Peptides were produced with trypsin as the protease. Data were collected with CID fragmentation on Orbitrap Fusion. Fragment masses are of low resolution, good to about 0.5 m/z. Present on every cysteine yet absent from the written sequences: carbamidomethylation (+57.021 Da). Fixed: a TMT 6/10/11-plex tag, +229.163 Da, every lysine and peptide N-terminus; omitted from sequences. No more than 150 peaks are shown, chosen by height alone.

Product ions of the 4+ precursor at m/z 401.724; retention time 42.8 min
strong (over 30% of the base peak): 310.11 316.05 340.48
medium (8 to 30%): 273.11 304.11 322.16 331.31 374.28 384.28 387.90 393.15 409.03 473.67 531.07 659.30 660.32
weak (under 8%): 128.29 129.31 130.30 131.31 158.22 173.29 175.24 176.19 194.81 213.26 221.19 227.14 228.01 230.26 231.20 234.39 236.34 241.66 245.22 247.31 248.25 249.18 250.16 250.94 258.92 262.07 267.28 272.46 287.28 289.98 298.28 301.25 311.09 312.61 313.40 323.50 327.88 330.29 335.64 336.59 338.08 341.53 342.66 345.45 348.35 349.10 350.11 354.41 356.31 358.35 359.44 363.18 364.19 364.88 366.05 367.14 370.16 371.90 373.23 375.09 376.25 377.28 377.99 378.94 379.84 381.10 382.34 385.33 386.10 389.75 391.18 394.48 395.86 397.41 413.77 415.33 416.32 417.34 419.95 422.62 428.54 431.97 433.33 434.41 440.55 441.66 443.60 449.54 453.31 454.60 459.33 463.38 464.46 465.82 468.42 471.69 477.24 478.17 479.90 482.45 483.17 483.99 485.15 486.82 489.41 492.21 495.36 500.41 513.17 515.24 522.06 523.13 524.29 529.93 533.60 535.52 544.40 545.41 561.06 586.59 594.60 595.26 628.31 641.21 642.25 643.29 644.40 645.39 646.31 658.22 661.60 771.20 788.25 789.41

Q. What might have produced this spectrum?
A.
1) WQDEHKFR	0.99

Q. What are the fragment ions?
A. 175.24: y1 | 304.11: y2-H2O | 310.11: y5-H2O^3 | 316.05: y5^3 | 322.16: y2 | 340.48: y3^2 | 409.03: y4^2 | 416.32: b1 | 417.34: b1 M+1 | 463.38: b5^2 | 473.67: y5^2 | 531.07: y6^2 | 544.40: b2 | 545.41: b2 M+1 | 659.30: b3 | 660.32: b3 M+1 | 788.25: b4 | 789.41: b4 M+1

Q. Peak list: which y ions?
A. y1, y2, y3, y4, y5 and y6.

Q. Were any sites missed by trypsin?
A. 1 altogether: after K6.